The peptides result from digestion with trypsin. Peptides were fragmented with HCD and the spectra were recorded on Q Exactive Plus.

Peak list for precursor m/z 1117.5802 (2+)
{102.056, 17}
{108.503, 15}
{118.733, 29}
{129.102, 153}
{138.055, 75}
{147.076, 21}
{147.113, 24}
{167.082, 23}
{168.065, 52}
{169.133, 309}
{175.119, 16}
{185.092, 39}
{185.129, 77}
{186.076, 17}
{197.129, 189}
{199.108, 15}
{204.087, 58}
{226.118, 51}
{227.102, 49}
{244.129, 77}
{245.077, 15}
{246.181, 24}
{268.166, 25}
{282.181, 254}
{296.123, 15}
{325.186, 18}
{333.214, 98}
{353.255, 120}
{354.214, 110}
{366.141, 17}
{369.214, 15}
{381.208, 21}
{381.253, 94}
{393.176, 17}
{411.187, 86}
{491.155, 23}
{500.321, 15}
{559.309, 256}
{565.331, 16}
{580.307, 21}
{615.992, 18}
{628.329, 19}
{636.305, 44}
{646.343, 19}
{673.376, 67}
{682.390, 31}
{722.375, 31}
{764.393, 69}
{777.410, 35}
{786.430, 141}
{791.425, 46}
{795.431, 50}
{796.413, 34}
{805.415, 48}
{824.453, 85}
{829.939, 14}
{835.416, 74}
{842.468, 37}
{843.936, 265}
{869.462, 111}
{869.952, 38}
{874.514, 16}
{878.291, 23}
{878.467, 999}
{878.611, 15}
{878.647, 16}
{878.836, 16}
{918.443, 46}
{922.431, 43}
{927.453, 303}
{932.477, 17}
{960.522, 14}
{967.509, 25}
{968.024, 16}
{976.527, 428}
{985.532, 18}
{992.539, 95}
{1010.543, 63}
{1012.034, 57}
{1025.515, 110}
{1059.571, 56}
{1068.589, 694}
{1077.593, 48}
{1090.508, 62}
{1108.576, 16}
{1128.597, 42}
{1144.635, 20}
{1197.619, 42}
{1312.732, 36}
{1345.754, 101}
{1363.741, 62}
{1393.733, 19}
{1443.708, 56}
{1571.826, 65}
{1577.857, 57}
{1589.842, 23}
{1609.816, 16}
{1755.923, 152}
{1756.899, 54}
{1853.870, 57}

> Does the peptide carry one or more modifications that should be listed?
Yes, it has phosphorylation on S16.

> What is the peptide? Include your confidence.
LAPVPSPEPQKPAPVS[Phospho]PESVK (firm)

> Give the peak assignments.
102.056 immonium E | 129.102 y1-H2O | 147.113 y1 | 167.082 int(PS-H2O) | 169.133 int(PV-CO) | 185.092 int(PS) | 185.129 b2 | 197.129 int(PV) | 199.108 int(PE-CO) | 226.118 int(PQ) | 227.102 int(PE) | 246.181 y2 | 268.166 int(APV) | 282.181 b3 | 333.214 y3 | 353.255 a4 | 354.214 int(PQK) | 381.253 b4 | 411.187 int(PSPE) | 559.309 y5 | 565.331 b6 | 580.307 int(PEPQK) | 628.329 y6-H3PO4 | 673.376 y13-H3PO4(2+) | 722.375 y13(2+) | 786.430 y15-H3PO4(2+) | 791.425 b8 | 824.453 y8-H3PO4 | 829.939 y16-H3PO4(2+) | 835.416 y15(2+) | 878.467 y17-H3PO4(2+) | 918.443 y17-H2O(2+) | 922.431 y8 | 927.453 y17(2+) | 976.527 y19-H3PO4(2+) | 992.539 y10-H3PO4 | 1012.034 y20-H3PO4(2+) | 1025.515 y19(2+) | 1068.589 precursor-H3PO4(2+) | 1090.508 y10 | 1108.576 precursor-H2O(2+) | 1144.635 b11 | 1312.732 b13 | 1345.754 y13-H3PO4 | 1443.708 y13 | 1571.826 y15-H3PO4 | 1577.857 b16-H3PO4 | 1755.923 y17-H3PO4 | 1853.870 y17

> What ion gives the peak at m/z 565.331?
The peak at m/z 565.331 comes from b6, that is, the first 6 residues (LAPVPS), charge 1+.

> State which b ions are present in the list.
b2, b3, b4, b6, b8, b11 and b13.